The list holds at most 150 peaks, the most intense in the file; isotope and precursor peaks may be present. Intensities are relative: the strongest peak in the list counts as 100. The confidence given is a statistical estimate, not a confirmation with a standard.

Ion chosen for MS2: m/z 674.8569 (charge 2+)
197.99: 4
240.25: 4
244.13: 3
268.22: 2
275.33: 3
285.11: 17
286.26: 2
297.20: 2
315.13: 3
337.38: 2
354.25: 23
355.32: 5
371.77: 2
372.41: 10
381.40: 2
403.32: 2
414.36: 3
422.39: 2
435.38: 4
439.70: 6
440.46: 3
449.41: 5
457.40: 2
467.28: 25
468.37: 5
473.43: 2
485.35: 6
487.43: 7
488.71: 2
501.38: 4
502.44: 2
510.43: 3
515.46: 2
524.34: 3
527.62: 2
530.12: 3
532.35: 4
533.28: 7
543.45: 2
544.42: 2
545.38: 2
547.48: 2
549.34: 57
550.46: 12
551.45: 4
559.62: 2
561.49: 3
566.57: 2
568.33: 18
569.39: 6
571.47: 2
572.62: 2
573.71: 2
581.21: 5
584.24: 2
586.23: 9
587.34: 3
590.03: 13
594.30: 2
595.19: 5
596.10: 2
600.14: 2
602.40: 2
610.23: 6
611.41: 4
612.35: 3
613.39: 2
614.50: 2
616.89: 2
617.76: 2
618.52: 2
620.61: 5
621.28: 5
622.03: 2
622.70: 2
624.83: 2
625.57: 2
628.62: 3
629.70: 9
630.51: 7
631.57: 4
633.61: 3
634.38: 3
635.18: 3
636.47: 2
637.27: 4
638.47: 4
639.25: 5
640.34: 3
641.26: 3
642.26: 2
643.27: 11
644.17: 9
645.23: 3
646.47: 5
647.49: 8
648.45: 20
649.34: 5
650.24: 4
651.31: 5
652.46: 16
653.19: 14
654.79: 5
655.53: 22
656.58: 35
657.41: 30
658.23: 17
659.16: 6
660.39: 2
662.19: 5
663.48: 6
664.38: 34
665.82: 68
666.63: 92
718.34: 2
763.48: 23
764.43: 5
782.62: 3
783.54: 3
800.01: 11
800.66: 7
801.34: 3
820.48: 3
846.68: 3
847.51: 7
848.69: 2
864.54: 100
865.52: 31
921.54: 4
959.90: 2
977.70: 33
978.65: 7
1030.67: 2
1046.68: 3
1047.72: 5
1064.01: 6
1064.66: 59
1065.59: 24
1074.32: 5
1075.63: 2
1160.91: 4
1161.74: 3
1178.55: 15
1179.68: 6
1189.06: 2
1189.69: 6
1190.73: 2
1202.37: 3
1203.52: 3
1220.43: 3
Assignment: (cam)-INSITVDNC(cam)KK
ID confidence: 0.85
PTMs: carbamidomethylation on the N-terminus and carbamidomethylation on C9 | Mass error: +13.0 ppm | Matched intensity: 48% | Protein: Adenylyl cyclase-associated protein 1 (Cap1, P40124) | Protein positions: 366-376 | Residues whose order the peaks leave open: none
Annotated peaks: 864.54 y7 | 665.82 precursor-H2O^2 | 1064.66 y9 | 549.34 y4 | 664.38 y5 | 977.70 y8 | 865.52 y7 13C | 467.28 b4-H2O | 1065.59 y9 13C | 763.48 y6 | 354.25 b3-H2O | 568.33 b5-H2O | 285.11 b2 | 1178.55 y10 | 590.03 y10^2 | 550.46 y4 13C | 372.41 b3 | 586.23 b5 | 978.65 y8 13C | 485.35 b4 | 1179.68 y10 13C | 764.43 y6 13C | 435.38 y3 | 587.34 b5 13C | 275.33 y2 | 457.40 a4 | 268.22 b2-NH3

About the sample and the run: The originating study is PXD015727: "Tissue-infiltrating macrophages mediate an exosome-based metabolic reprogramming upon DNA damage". Source organism: Mus musculus. Recorded for this sample: run type: fraction series; material: bone marrow-derived macrophage conditioned medium; medium: serum-free medium; time: 24 hours culture; extract: SDS-PAGE gel slices, in-gel trypsin digest. Enzyme used for proteolysis: trypsin. MS/MS acquired on LTQ Orbitrap. Low-resolution MS/MS; allow 0.5 m/z on fragment masses.